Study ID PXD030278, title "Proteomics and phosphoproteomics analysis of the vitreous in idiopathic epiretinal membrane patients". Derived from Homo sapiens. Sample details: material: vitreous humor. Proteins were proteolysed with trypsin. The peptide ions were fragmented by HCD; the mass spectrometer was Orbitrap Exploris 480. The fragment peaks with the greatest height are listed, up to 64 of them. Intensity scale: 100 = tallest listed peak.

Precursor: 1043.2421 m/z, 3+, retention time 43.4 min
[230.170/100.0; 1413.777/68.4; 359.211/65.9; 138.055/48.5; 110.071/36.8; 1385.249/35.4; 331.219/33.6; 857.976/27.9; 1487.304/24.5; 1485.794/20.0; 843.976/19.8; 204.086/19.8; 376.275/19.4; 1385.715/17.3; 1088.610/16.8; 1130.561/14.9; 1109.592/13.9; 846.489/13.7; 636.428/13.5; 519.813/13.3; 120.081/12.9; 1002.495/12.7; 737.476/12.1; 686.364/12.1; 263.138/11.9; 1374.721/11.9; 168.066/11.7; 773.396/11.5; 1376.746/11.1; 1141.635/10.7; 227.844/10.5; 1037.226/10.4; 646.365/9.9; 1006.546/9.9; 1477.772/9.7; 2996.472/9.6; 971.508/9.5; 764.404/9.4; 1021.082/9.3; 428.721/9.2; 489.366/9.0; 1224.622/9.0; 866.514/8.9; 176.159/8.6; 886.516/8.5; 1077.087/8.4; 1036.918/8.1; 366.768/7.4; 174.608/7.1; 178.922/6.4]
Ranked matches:
1. [TMT6plex]-EPTESTQQLNK[TMT6plex]PEVLEVTLNRPF - 99%
Mods: a TMT 6/10/11-plex tag on the N-terminus and a TMT 6/10/11-plex tag on K11 | Theoretical neutral mass: 3126.6967 Da | Precursor mass error: +2.5 ppm | Protein match: Angiotensinogen (AGT, P01019) | Organism: Homo sapiens | Termini: one end was not made by the enzyme
Labelled peaks: whole tag 230.17 | y12 1413.78 | b1 359.21 | y22++ 1385.25 | a1 331.22 | b11++ 857.98 | y9 1088.61 | b8 1130.56 | y7 846.49 | F immonium 120.08 | b7 1002.50 | b4 686.36 | y2 263.14 | b5 773.40 | y22-NH3++ 1376.75 | b16++ 1141.64 | parent-H2O+++ 1037.23 | y5 646.37 | b15++ 1077.09